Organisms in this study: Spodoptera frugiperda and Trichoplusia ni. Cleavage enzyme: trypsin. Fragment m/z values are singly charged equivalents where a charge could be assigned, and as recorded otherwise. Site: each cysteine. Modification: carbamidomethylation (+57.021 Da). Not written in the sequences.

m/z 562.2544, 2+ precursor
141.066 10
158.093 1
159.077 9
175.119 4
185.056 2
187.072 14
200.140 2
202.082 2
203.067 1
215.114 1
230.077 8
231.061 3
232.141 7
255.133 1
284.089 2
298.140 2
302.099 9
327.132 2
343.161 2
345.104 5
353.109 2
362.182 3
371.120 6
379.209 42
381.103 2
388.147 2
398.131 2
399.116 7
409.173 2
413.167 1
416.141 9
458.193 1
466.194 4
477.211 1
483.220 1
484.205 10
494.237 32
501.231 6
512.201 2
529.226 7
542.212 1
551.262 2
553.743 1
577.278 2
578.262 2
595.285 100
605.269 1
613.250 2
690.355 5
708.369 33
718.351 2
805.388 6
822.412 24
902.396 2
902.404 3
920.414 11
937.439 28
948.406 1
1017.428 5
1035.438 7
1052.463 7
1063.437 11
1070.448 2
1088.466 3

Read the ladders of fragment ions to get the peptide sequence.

The precursor, m/z 562.2544 with charge state 2+, has neutral mass 1122.494 Da.

y-ion series, C-terminus onward, starting at 19.018 (water plus a proton):
y1 175.119: +156.101 = R
y2 232.141: +57.022 = G
y3 379.209: +147.068 = F
y4 494.237: +115.028 = D
y5 595.285: +101.048 = T
y6 708.369: +113.084 = L/I
y7 822.412: +114.043 = N
y8 937.439: +115.027 = D
y9 1052.463: +115.024 = D
The last y ion falls 71.04 short of MH+, which corresponds to A

b ions: N-terminus first, starting mass one proton (1.007):
b(n) 187.072: +186.065 = maybe W, or A + D, or E + G; order not shown
b(n) 302.099: +115.027 = D
b(n) 416.141: +114.042 = N
b(n) 529.226: +113.085 = L/I

ADDNLTDFGR matches; calculated mass 1122.494 Da. Caveat: nothing in these steps tells L from I.

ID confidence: confident, 99%
Ions assigned: y1-NH3 = 158.093, a2 = 159.077, y1 = 175.119, b2 = 187.072, internal DN-CO = 202.082, internal DD-CO = 203.067, y2-NH3 = 215.114, internal DN = 230.077, internal DD = 231.061, y2 = 232.141, b3-H2O = 284.089, b3 = 302.099, internal DNL = 343.161, internal DDN = 345.104, y3-NH3 = 362.182, y3 = 379.209, a4 = 388.147, b4-H2O = 398.131, b4-NH3 = 399.116, b4 = 416.141, y4-NH3 = 477.211, y4 = 494.237, a5 = 501.231, b5-NH3 = 512.201, b5 = 529.226, parent-NH3(2+) = 553.743, y5-H2O = 577.278, y5-NH3 = 578.262, y5 = 595.285, b6-NH3 = 613.250, y6-H2O = 690.355, y6 = 708.369, y7-NH3 = 805.388, y7 = 822.412, y8-NH3 = 920.414, y8 = 937.439, y9-NH3 = 1035.438, y9 = 1052.463